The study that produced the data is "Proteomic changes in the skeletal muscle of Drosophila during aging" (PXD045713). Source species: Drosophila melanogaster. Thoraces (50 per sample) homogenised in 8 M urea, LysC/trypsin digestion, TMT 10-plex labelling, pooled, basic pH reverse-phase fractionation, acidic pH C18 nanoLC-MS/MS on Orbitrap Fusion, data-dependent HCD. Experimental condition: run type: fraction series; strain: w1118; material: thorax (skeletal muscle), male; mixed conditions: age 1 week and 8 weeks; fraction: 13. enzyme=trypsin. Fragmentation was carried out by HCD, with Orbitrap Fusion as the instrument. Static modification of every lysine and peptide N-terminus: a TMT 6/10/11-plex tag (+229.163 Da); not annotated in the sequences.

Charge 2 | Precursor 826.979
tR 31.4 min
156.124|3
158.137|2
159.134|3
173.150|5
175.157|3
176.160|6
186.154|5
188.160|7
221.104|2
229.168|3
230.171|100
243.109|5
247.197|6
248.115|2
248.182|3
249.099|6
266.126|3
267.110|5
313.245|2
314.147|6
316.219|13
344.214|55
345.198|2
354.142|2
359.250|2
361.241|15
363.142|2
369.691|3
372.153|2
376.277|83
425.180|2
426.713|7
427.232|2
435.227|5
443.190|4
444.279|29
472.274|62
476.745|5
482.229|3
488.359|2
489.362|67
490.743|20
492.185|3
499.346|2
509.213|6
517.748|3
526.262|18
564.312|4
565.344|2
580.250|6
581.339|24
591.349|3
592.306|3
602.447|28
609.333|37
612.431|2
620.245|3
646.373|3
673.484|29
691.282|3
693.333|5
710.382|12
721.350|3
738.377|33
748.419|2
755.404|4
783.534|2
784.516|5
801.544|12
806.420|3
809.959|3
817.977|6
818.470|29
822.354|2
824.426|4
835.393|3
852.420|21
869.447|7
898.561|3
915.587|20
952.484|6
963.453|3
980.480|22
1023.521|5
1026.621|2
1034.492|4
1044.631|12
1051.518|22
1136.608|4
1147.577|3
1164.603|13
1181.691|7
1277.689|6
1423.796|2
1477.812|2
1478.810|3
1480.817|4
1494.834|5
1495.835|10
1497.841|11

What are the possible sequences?
  NQHENQAILK	99%

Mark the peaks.
376.277 -> y1, 489.362 -> y2, 602.447 -> y3, 673.484 -> y4, 801.544 -> y5, 915.587 -> y6, 1044.631 -> y7, 1181.691 -> y8, 591.349 -> y8++, 344.214 -> b1, 472.274 -> b2, 609.333 -> b3, 738.377 -> b4, 852.420 -> b5, 426.713 -> b5++, 980.480 -> b6, 490.743 -> b6++, 1051.518 -> b7, 526.262 -> b7++, 1164.603 -> b8, 1277.689 -> b9, 359.250 -> y1-NH3, 784.516 -> y5-NH3, 898.561 -> y6-NH3, 1026.621 -> y7-H2O, 646.373 -> y9-H2O++, 592.306 -> b3-NH3, 721.350 -> b4-NH3, 835.393 -> b5-NH3, 963.453 -> b6-NH3, 482.229 -> b6-NH3++, 1034.492 -> b7-NH3, 517.748 -> b7-NH3++, 1147.577 -> b8-NH3, 316.219 -> a1, 444.279 -> a2, 581.339 -> a3, 710.382 -> a4, 824.426 -> a5, 952.484 -> a6, 1023.521 -> a7, 1136.608 -> a8, 817.977 -> parent-H2O++, 818.470 -> parent-NH3++, 243.109 -> int(NQ), 249.099 -> int(HE-H2O), 266.126 -> int(QH), 267.110 -> int(HE), 314.147 -> int(NQA), 354.142 -> int(ENQ-H2O), 372.153 -> int(ENQ), 427.232 -> int(NQAI), 443.190 -> int(ENQA), 509.213 -> int(QHEN), 230.171 -> whole tag

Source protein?
Large ribosomal subunit protein eL33 (RpL35A, Q9VNB9), residues 65 to 74.